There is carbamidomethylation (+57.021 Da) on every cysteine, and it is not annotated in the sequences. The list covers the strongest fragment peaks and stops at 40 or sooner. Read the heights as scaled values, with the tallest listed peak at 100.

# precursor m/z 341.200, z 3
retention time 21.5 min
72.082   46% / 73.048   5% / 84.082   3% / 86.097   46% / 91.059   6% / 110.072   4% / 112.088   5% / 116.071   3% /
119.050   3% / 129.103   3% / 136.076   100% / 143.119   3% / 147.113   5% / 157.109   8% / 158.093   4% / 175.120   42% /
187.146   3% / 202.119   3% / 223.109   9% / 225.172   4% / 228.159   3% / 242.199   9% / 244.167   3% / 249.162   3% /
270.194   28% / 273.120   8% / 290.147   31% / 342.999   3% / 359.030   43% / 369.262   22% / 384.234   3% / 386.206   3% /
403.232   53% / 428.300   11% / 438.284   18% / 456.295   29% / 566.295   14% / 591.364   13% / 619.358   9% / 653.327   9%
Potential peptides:
1. RLVSYLDR | 0.99
Modifications: none; Calculated mass: 1020.5716 Da; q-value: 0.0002; Taxon: Equus caballus; Measured neutral mass: 1020.578 Da; Order not fixed by the main ion series: R1-L2
Peak assignments:
- imm(V), 72.082
- imm(L/I), 86.097
- imm(R-NH3), 112.088
- imm(Y), 136.076
- y1-H2O, 157.109
- y1-NH3, 158.093
- y1, 175.120
- y3++, 202.119
- a2, 242.199
- b2, 270.194
- y2-NH3, 273.120
- y2, 290.147
- b3, 369.262
- y3-NH3, 386.206
- y3, 403.232
- a4, 428.300
- b4-H2O, 438.284
- b4, 456.295
- y4, 566.295
- a5, 591.364
- b5, 619.358
- y5, 653.327

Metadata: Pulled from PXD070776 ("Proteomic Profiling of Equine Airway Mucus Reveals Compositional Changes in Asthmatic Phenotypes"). The sample originates from Equus caballus. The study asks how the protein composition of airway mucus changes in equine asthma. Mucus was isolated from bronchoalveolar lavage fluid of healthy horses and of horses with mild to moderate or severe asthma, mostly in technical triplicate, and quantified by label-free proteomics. Sample conditions: material: airway mucus from bronchoalveolar lavage fluid; extract: Alcian Blue precipitated mucus pellet, FASP tryptic digest. Protease used: trypsin. The instrument was Q Exactive HF, and the fragmentation method was HCD.